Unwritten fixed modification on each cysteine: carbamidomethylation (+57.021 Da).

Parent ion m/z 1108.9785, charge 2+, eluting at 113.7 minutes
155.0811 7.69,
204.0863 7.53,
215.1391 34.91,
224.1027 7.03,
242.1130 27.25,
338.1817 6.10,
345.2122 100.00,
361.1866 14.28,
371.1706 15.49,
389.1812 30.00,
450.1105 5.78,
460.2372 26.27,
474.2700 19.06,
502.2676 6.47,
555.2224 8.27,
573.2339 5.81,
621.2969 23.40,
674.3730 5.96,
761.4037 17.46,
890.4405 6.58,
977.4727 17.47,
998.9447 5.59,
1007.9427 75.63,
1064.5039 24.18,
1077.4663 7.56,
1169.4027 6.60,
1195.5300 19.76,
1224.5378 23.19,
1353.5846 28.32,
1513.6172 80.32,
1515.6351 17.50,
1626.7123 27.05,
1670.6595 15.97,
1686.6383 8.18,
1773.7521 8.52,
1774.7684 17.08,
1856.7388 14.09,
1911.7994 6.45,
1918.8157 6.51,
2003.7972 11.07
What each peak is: 345.21 = y3; 460.24 = y4; 674.37 = y6; 761.40 = y7; 890.44 = y8; 977.47 = y9; 1064.50 = y10; 1224.54 = y11; 1353.58 = y12; 1513.62 = y13; 1626.71 = y14; 1773.75 = y15; 1007.94 = y18(2+); 998.94 = y18-H2O(2+); 573.23 = b6-NH3; 155.08 = PG internal; 215.14 = TL internal; 224.10 = SPG-H2O internal; 242.11 = SPG internal; 389.18 = PGSF internal; 450.11 = CEC internal; 502.27 = PGSFI internal; 1774.77 = y15+i
Likeliest peptide: NSPGSFICECSSESTLDPTK selected as M+1 (highly likely)
PTMs: only the fixed ones | Theoretical neutral mass: 2214.9409 Da | Share of listed intensity explained: 74% | Backbone bonds with an ion: 13 of 19 | Neutral mass: 2215.942 Da (M+1 peak) | Residues the ladder does not order: N1-S2, P3-S5, T15-L16, P18-K20

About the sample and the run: The sample material stems from Homo sapiens. Conditions of this sample: material: omental adipose tissue; method: label-free, Q Exactive. The digesting enzyme was trypsin. Ions fragmented via HCD.